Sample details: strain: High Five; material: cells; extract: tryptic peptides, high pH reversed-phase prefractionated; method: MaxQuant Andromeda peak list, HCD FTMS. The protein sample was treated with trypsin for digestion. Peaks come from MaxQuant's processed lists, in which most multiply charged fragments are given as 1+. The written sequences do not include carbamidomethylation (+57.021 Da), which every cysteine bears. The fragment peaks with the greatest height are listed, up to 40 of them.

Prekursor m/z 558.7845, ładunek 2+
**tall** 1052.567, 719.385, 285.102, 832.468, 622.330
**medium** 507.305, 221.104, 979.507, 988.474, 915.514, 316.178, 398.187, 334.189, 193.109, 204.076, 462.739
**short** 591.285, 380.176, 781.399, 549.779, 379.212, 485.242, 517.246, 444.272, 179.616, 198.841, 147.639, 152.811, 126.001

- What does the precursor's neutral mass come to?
  (m/z − 1.00728) × 2 = 1115.554 Da.

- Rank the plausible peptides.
  HM(ox)LPN(deam)GFRK (strong, 90%)

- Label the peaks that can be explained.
  221.104: b2-64, 285.102: b2, 334.189: b3-64, 380.176: b3-18, 398.187: b3, 507.305: y4, 549.779: prec-18^2, 622.330: y5, 719.385: y6, 832.468: y7, 979.507: y8

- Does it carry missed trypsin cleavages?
  1, after R8.

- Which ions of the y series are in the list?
  y4, y5, y6, y7 and y8.

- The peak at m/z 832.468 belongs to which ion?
  m/z 832.468 corresponds to y7, i.e. the last 7 residues (LPNGFRK), charge 1+.